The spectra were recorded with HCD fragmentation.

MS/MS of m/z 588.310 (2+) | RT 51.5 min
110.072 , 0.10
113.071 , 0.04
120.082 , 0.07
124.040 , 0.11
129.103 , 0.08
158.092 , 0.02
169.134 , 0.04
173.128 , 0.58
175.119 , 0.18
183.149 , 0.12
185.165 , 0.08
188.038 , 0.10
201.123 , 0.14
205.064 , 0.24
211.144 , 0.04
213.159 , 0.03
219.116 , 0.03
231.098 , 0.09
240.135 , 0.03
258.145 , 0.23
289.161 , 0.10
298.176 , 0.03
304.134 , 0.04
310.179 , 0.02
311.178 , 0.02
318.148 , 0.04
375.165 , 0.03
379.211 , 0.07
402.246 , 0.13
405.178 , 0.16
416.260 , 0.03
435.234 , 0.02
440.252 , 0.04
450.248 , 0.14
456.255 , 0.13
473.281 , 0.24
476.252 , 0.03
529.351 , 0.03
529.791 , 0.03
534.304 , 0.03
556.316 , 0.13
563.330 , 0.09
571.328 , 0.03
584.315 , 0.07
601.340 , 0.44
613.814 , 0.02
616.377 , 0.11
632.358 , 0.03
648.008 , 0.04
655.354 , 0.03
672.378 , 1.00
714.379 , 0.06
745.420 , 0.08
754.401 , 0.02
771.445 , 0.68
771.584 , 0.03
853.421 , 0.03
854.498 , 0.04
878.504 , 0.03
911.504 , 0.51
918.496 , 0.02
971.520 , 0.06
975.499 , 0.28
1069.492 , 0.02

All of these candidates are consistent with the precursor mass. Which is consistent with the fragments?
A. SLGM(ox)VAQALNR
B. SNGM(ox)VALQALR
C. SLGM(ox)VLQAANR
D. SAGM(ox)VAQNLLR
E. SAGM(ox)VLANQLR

Option A, SLGM(ox)VAQALNR. Matched ions (b and y): 11 for A, 1 for B, 9 for C, 1 for D and 3 for E.

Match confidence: 90%
Peaks accounted for: 158.092 is y1-NH3, 173.128 is a2, 175.119 is y1, 201.123 is b2, 205.064 is int(GM(ox)), 240.135 is b3-H2O, 258.145 is b3, 289.161 is y2, 304.134 is int(GM(ox)V), 318.148 is int(LGM(ox)), 402.246 is y3, 405.178 is b4, 440.252 is b5-CH4SO, 456.255 is y4-NH3, 473.281 is y4, 556.316 is precursor-CH4SO^2, 584.315 is y5-NH3, 601.340 is y5, 655.354 is y6-NH3, 672.378 is y6, 771.445 is y7, 911.504 is y9-CH4SO, 975.499 is y9